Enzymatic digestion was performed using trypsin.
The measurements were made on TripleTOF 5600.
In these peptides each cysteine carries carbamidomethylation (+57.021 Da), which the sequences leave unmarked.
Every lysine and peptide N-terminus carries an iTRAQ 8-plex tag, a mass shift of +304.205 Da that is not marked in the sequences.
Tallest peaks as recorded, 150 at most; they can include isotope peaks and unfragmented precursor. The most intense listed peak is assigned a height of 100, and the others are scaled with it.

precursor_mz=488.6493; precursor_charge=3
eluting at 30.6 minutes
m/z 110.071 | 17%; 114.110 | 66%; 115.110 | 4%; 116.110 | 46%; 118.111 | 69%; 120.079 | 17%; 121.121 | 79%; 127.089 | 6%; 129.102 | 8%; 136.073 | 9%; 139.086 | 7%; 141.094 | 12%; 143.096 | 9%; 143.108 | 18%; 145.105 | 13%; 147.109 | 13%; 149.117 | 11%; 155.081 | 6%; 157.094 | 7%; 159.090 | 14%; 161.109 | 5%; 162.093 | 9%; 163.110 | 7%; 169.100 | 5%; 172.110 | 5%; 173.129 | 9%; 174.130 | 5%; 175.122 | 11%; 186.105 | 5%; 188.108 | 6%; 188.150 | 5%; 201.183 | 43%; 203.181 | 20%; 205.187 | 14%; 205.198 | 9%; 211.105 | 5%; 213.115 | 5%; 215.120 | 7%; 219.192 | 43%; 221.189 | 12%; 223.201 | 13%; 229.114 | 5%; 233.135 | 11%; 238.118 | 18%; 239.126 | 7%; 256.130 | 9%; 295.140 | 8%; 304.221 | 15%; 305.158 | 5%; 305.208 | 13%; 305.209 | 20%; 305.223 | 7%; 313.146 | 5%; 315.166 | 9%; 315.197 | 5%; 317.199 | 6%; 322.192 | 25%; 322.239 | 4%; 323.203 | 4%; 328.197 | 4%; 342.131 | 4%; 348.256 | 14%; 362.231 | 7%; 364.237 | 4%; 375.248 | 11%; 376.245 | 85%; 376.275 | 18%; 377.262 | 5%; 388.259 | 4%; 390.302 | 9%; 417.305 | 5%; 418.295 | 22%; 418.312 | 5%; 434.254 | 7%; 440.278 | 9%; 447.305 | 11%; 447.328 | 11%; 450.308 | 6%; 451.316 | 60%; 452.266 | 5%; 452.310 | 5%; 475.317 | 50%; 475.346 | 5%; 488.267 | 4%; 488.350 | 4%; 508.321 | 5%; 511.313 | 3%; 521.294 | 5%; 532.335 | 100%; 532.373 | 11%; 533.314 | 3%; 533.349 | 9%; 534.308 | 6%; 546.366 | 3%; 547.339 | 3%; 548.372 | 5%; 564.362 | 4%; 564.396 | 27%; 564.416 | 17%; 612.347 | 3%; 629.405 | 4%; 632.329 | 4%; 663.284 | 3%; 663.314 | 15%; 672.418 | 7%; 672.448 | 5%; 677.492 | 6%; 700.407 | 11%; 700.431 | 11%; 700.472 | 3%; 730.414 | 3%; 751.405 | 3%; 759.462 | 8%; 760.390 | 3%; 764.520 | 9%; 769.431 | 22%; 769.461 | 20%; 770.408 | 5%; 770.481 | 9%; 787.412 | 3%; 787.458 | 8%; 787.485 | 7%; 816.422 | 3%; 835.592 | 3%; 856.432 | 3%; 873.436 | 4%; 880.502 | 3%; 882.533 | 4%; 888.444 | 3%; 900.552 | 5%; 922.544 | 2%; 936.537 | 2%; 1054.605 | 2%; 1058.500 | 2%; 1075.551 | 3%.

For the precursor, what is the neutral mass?
1462.926 Da. Working: subtract the proton mass 1.00728 from the m/z, then multiply by 3.

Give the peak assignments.
532.335 [b3]; 376.245 [b1]; 121.121 [reporter]; 118.111 [reporter]; 114.110 [reporter]; 451.316 [y1]; 475.317 [b2]; 116.110 [reporter]; 564.396 [y2]; 769.461 [b6-H2O]; 238.118 [internal-PAS-H2O]; 348.256 [a1]; 700.431 [b5]; 447.328 [a2]; 256.130 [internal-PAS]; 764.520 [y4]; 759.462 [a6]; 787.458 [b6]; 677.492 [y3]; 900.552 [b7]; 629.405 [b4]; 882.533 [b7-H2O]; 115.110 [reporter]

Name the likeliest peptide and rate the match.
AVGPASILK
ID confidence: 99%
Competing matches: n/a